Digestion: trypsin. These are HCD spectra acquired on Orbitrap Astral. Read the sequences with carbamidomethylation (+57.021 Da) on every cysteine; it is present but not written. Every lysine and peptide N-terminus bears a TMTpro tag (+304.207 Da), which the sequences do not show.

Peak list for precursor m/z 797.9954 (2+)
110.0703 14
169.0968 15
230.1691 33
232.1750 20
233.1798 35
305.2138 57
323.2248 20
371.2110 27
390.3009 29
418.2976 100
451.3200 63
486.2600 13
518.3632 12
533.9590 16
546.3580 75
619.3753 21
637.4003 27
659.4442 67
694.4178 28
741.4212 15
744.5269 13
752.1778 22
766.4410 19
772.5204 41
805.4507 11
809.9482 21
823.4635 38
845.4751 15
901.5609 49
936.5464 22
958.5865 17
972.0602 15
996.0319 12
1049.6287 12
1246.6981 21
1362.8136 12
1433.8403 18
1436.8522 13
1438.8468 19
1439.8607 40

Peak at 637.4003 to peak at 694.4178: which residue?
The interval measures 57.0175 and matches glycine (G), residue mass 57.0215.

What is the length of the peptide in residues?
It contains 8 residues.

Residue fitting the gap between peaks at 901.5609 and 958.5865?
They sit 57.0256 apart, and that matches glycine (G) (residue mass 57.0215).

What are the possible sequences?
1. IQILEGWK (0.99)

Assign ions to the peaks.
mz,ion
305.2138,tag ion
390.3009,a1
418.2976,b1
451.3200,y1
518.3632,a2
546.3580,b2
637.4003,y2
659.4442,b3
694.4178,y3
744.5269,a4
772.5204,b4
805.4507,y4-H2O
823.4635,y4
901.5609,b5
936.5464,y5
958.5865,b6
1049.6287,y6

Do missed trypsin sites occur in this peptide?
The peptide contains none.

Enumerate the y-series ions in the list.
y1, y2, y3, y4, y5 and y6.

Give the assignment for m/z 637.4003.
The ion y2 gives the peak at m/z 637.4003; it corresponds to the last 2 residues (WK), charge 1+.